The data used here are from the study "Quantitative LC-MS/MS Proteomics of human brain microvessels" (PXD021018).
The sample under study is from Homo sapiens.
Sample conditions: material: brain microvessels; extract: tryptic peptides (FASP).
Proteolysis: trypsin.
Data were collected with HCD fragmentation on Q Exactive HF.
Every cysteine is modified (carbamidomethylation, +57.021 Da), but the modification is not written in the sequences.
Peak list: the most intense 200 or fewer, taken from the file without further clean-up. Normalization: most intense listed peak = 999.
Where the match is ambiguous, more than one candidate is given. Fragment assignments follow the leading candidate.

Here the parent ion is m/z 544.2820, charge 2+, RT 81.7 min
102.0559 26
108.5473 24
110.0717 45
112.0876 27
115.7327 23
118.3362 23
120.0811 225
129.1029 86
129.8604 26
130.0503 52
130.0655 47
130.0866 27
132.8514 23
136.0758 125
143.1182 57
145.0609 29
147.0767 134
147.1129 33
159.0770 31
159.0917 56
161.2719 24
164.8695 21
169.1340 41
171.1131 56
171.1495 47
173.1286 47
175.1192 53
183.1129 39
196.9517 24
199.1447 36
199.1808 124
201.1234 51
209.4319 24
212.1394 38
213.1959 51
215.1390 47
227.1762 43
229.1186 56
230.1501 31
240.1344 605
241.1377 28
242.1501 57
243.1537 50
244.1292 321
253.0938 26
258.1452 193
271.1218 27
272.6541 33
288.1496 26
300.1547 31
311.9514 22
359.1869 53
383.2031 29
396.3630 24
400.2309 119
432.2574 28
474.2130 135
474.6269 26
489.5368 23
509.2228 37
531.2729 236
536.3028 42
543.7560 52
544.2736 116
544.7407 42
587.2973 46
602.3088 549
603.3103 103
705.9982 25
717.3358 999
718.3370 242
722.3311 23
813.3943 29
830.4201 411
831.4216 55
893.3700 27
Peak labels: 717.3358 y6, 240.1344 b3-H2O, 602.3088 y5, 830.4201 y7, 244.1292 y2, 718.3370 y6 M+1, 531.2729 y4, 258.1452 b3, 474.2130 int DAMR, 147.0767 y1, 199.1808 int IL-CO, 400.2309 y3, 603.3103 y5 M+1, 229.1186 int LD, 831.4216 y7 M+1, 359.1869 int AMR, 130.0503 y1-NH3, 201.1234 int SI, 173.1286 int SI-CO, 227.1762 int IL, 183.1129 int SI-H2O, 230.1501 a3, 300.1547 int LDA, 145.0609 b2, 383.2031 y3-NH3, 813.3943 y7-NH3, 241.1377 b3-H2O M+1, 112.0876 imm. R-NH3, 288.1496 int MR
Best hit: GSILDAMRPQ
Posterior probability: 0.99
PTMs: none; Mass error: +0.2 ppm; Cleavage: one end was not made by the enzyme; Stretches of unproven order: G1-S2